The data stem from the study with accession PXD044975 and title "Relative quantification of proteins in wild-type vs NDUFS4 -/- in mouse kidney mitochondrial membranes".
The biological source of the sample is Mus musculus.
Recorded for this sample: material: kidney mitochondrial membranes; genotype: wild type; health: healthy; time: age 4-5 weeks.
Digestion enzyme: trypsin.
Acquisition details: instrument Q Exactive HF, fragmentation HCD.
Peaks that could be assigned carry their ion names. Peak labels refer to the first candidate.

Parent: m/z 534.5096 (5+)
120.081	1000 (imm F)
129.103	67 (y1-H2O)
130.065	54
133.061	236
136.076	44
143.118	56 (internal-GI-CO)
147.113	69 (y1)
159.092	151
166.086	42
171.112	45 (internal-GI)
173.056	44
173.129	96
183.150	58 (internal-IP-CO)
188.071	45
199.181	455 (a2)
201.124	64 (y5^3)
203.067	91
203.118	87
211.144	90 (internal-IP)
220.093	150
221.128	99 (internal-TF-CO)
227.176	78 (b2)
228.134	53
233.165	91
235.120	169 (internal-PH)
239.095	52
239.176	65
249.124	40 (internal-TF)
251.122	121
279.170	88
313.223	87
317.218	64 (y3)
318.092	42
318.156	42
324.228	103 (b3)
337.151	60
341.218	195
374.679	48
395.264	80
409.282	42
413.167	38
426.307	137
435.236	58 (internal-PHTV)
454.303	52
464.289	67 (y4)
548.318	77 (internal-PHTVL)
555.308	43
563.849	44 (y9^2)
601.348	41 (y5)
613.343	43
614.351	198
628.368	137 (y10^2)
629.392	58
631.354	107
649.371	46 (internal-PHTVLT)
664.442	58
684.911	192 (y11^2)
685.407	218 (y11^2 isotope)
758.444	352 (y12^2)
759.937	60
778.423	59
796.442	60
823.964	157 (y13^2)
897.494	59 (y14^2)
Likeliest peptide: LIPHTVLTFMFLEQLRKHFGIK (very strong, 99%)
Formula: C128H202N32O28S; Precursor mass error: +1.1 ppm; Backbone bonds with an ion: 12 of 21; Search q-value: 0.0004; Protein match: Mitochondrial dicarboxylate carrier (Slc25a10, Q9QZD8); Position in protein: 262-283; Organism: Mus musculus; Order not fixed by the main ion series: H4-T8, Q14-K17, G20-I21